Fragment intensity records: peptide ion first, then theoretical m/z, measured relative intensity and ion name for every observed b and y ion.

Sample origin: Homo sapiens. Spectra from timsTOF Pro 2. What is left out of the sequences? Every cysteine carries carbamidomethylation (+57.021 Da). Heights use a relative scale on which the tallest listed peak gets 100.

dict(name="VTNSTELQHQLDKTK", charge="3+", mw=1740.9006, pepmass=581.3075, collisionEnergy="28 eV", peaks=[(201.123,19,"b2"),(248.160,10,"y2"),(315.166,14,"b3"),(376.255,14,"y3"),(402.198,17,"b4"),(435.246,12,"y7²⁺"),(491.282,12,"y4"),(505.749,13,"b9²⁺"),(555.817,17,"y9²⁺"),(604.366,10,"y5"),(620.338,14,"y10²⁺"),(626.320,10,"b11²⁺"),(632.289,12,"b6"),(670.862,10,"y11²⁺"),(714.378,59,"y12²⁺"),(732.425,13,"y6"),(745.373,7,"b7"),(747.881,8,"b13²⁺"),(771.400,100,"y13²⁺"),(798.405,10,"b14²⁺"),(821.923,84,"y14²⁺"),(869.484,8,"y7"),(873.431,2,"b8"),(997.543,8,"y8"),(1110.627,8,"y9"),(1239.669,3,"y10")])

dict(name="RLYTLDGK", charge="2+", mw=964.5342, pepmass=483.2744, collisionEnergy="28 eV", peaks=[(204.134,7,"y2"),(319.161,11,"y3"),(432.245,6,"y4"),(433.256,6,"b3"),(533.293,11,"y5"),(534.303,26,"b4"),(647.388,26,"b5"),(696.356,7,"y6"),(762.414,100,"b6"),(809.440,9,"y7"),(819.436,20,"b7")])

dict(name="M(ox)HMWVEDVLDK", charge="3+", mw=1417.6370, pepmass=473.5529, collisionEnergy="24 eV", peaks=[(285.102,57,"b2"),(375.224,45,"y3"),(416.142,68,"b3"),(473.183,57,"b7²⁺"),(474.292,56,"y4"),(589.319,68,"y5"),(602.221,100,"b4"),(701.290,68,"b5"),(718.362,97,"y6"),(817.430,19,"y7"),(830.332,31,"b6"),(945.359,10,"b7")])

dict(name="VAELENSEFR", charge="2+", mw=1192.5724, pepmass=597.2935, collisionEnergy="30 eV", peaks=[(300.155,17,"b3"),(322.187,26,"y2"),(413.239,22,"b4"),(451.230,8,"y3"),(538.262,42,"y4"),(542.282,17,"b5"),(652.305,11,"y5"),(656.325,3,"b6"),(781.348,100,"y6"),(872.400,14,"b8"),(894.432,57,"y7"),(1019.468,22,"b9"),(1023.474,30,"y8"),(1094.511,15,"y9")])

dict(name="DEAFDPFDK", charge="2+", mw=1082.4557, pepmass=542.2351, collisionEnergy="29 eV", peaks=[(245.077,25,"b2"),(262.140,11,"y2"),(316.114,14,"b3"),(409.208,14,"y3"),(463.182,7,"b4"),(506.261,45,"y4"),(578.209,12,"b5"),(621.288,39,"y5"),(675.262,14,"b6"),(768.356,50,"y6"),(839.393,100,"y7"),(968.436,6,"y8")])

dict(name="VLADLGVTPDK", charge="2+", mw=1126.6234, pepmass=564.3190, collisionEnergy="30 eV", peaks=[(213.160,24,"b2"),(359.193,39,"y3"),(399.224,22,"b4"),(460.240,24,"y4"),(512.308,27,"b5"),(559.309,11,"y5"),(569.329,8,"b6"),(616.330,47,"y6"),(668.398,23,"b7"),(729.414,14,"y7"),(769.445,15,"b8"),(844.441,29,"y8"),(915.478,100,"y9"),(981.525,13,"b10"),(1028.562,26,"y10")])

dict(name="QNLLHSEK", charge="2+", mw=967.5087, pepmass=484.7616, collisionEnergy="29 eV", peaks=[(243.109,66,"b2"),(363.187,100,"y3"),(469.277,68,"b4"),(500.246,92,"y4"),(613.330,78,"y5"),(693.368,44,"b6"),(726.414,62,"y6"),(822.410,31,"b7"),(840.457,63,"y7")])

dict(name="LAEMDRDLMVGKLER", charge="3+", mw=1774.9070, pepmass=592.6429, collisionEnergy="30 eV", peaks=[(301.685,22,"y5²⁺"),(314.171,12,"b3"),(416.187,35,"b7²⁺"),(416.739,13,"y7²⁺"),(417.246,29,"y3"),(472.729,12,"b8²⁺"),(473.281,14,"y8²⁺"),(530.795,18,"y9²⁺"),(538.249,20,"b9²⁺"),(545.341,16,"y4"),(587.783,22,"b10²⁺"),(602.362,60,"y5"),(608.845,15,"y10²⁺"),(666.359,22,"y11²⁺"),(701.430,55,"y6"),(731.879,36,"y12²⁺"),(796.400,71,"y13²⁺"),(801.405,17,"b14²⁺"),(831.367,20,"b7"),(831.919,100,"y14²⁺"),(832.471,17,"y7"),(944.451,40,"b8"),(945.555,17,"y8"),(1060.582,10,"y9"),(1075.491,20,"b9"),(1174.559,6,"b10"),(1231.581,10,"b11")])

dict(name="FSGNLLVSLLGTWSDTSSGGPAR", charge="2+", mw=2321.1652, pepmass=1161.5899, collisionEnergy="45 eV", peaks=[(343.209,50,"y3"),(400.230,45,"y4"),(457.252,48,"y5"),(519.256,42,"b5"),(631.316,12,"y7"),(731.409,45,"b7"),(818.441,38,"b8"),(847.390,31,"y9"),(931.525,37,"b9"),(934.422,22,"y10"),(1044.609,100,"b10"),(1202.678,11,"b12"),(1221.549,43,"y12"),(1278.571,49,"y13"),(1391.655,54,"y14")])

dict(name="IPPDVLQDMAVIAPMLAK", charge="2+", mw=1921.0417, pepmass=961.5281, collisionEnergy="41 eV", peaks=[(211.144,76,"b2"),(522.292,100,"b5"),(559.327,61,"y5"),(635.376,81,"b6"),(743.448,60,"y7"),(763.435,50,"b7"),(842.517,45,"y8"),(913.554,22,"y9"),(1009.502,51,"b9"),(1044.594,44,"y10"),(1287.680,78,"y12")])

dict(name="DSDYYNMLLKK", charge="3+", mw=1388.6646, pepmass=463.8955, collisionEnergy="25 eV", peaks=[(203.066,30,"b2"),(275.208,23,"y2"),(318.093,20,"b3"),(388.292,57,"y3"),(455.265,30,"y7²⁺"),(481.157,20,"b4"),(501.376,26,"y4"),(536.797,43,"y8²⁺"),(594.310,100,"y9²⁺"),(622.287,30,"b10²⁺"),(632.416,22,"y5"),(637.826,21,"y10²⁺"),(644.220,26,"b5"),(746.459,31,"y6"),(758.263,37,"b6"),(909.523,40,"y7"),(1002.387,17,"b8"),(1072.586,22,"y8"),(1187.613,5,"y9")])